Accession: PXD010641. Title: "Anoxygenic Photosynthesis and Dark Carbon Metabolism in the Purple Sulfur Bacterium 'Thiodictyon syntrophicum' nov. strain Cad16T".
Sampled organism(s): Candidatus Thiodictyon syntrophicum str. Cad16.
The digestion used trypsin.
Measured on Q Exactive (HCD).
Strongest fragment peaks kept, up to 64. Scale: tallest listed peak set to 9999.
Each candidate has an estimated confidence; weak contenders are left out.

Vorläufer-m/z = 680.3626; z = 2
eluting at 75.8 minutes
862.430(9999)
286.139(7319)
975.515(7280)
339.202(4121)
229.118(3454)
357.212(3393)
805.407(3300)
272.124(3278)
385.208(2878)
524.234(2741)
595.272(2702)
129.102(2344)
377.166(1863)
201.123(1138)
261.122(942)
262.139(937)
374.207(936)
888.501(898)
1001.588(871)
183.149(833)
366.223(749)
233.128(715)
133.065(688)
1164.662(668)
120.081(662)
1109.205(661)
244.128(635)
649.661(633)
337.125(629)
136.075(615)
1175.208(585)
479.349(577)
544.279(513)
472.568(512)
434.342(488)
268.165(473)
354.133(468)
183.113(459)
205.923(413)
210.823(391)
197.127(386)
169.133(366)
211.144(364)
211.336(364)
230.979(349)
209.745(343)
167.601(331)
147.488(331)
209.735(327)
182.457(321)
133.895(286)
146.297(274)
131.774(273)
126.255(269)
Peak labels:
262.139	y2 +DK
377.166	y3 +D
524.234	y4 +F
595.272	y5 +A
805.407	y7 +PI
862.430	y8 +G
975.515	y9 +I
229.118	b2 +ID
286.139	b3 +G
385.208	b4 +V
129.102	y1-H2O
244.128	y2-H2O
201.123	a2
357.212	a4
183.149	int PI-CO
211.144	int PI
268.165	int IGP
272.124	int DGV
339.202	int GPIA
544.279	int PIAFD
120.081	imm F
Possible sequences:
* IDGVIGPIAFDDK [almost certain, 99%]
Modified residues: none | Calculated mass: 1358.7082 Da | Precursor error: +1.8 ppm | Explained intensity: 78% | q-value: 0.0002 | Protein: Branched chain amino acid ABC transporter substrate-binding protein (THSYN_19440, A0A2K8UBE9) | Residues: 337-349 | Measured neutral mass: 1358.711 Da | Order not fixed by the main ion series: I1-D2, P7-I8, D12-K13